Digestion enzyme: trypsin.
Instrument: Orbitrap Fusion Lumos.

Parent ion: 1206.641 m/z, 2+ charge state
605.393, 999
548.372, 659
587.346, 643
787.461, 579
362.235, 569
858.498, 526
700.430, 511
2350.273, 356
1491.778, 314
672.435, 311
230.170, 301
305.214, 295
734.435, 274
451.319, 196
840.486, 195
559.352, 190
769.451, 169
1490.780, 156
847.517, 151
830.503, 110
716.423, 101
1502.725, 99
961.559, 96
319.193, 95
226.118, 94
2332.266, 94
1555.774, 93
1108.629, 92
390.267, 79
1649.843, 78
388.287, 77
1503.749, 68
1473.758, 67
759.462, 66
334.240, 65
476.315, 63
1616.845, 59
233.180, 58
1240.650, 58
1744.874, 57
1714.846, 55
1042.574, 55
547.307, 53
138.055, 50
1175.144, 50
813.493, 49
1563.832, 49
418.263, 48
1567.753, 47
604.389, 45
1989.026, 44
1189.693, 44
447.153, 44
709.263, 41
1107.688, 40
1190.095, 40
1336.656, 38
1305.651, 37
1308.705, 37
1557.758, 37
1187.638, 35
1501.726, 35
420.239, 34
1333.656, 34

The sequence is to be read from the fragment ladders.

Precursor neutral mass is 2411.267 Da (m/z 1206.641, charge state 2+).

y series from the C-terminal end, starting value H2O + H+ (19.018):
y1 451.319: +432.301 = K(+304.21)
y2 548.372: +97.053 = P
y3 605.393: +57.021 = G
y4 734.435: +129.042 = E
y5 847.517: +113.082 = L/I
y6 961.559: +114.042 = N
y7 1108.629: +147.070 = F
Delta mass, final y ion to intact peptide (MH+): 1303.65 = a stretch that the mass alone does not identify

The b ladder begins at 1.007 (a proton) and is read from the N-terminus:
b1 362.235: +361.228 = G with the terminal +304.21
b3 587.346: +225.111 = maybe P + Q; order not shown
b4 700.430: +113.084 = L/I
b5 787.461: +87.031 = S
b6 858.498: +71.037 = A
b8 1042.574: +184.076 = maybe P + S; order not shown

Joining the ladders at b 1042.574 and y 1108.629: 262.08 = maybe D + F, or D + M(+15.99), or M + M; order not shown

These singly charged ions give only part of the sequence: [TMTpro]-G[gap 225.111]LSA[gap 184.076][gap 262.08]FNLEGPK[TMTpro]. L stands for leucine or isoleucine, which have the same mass.

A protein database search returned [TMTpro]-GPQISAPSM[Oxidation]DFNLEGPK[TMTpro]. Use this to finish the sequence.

225.111 = PQ (calculated 225.111)
184.076 = PS (calculated 184.085)
262.08 = M[Oxidation]D (calculated 262.062)
Peptide mass: 2411.265 Da (calculated).

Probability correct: 0.99
Fragment matches:
mz,ion
226.118,int PQ
305.214,intact tag
334.240,a1
362.235,b1
447.153,int PSM[Oxidation]D
451.319,y1
548.372,y2
559.352,a3
587.346,b3
605.393,y3
672.435,a4
700.430,b4
716.423,y4-18
734.435,y4
759.462,a5
769.451,b5-18
787.461,b5
830.503,a6
840.486,b6-18
847.517,y5
858.498,b6
961.559,y6
1042.574,b8
1108.629,y7
1240.650,b10-64
1490.780,y11-64